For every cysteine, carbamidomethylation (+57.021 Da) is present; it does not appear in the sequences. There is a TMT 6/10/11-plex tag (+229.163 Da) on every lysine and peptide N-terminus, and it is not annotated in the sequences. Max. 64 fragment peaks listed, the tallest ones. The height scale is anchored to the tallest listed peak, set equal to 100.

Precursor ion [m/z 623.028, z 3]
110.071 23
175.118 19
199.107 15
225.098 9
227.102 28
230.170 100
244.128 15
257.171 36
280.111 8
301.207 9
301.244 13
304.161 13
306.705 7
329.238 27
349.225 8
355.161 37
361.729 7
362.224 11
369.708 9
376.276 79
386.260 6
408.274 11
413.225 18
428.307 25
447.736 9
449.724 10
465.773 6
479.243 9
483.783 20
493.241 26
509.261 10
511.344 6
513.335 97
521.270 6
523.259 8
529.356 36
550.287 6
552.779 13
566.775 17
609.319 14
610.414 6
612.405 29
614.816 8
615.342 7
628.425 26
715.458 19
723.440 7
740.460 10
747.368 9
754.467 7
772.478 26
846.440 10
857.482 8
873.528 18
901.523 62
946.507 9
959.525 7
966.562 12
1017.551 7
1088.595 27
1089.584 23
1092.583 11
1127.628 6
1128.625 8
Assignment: VVTVSGEPEQVHK, 0.99
PTMs: only the fixed ones
Molecular formula: C77[13C]8H141N19[15N]2O25
Monoisotopic mass: 1866.0617 Da
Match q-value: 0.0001
Measured neutral mass: 1866.062 Da
Order not shown by the fragments: P8-E9
Interpreted peaks: 110.07 (imm(H)), 199.11 (int(EP-CO)), 227.10 (int(EP)), 230.17 (intact tag), 244.13 (int(VSG)), 257.17 (y2++), 301.24 (a1+), 306.71 (y3++), 329.24 (b1+), 355.16 (int(PEQ)), 362.22 (y4-NH3++), 376.28 (y1+), 428.31 (b2+), 483.78 (y6++), 511.34 (b3-H2O+), 513.34 (y2+), 529.36 (b3+), 610.41 (b4-H2O+), 612.41 (y3+), 628.43 (b4+), 715.46 (b5+), 723.44 (y4-NH3+), 740.46 (y4+), 754.47 (b6-H2O+), 772.48 (b6+), 873.53 (a7+), 901.52 (b7+), 966.56 (y6+), 1127.63 (b9+), 1128.63 (b9+ 13C)

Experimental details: Organisms in this study: Homo sapiens and Mus musculus. The sample: method: TMT isobaric labelling, high pH reversed-phase fractionation, nanoLC-MS/MS DDA; fraction: fraction 11. Digestion: trypsin. Fragmentation = HCD.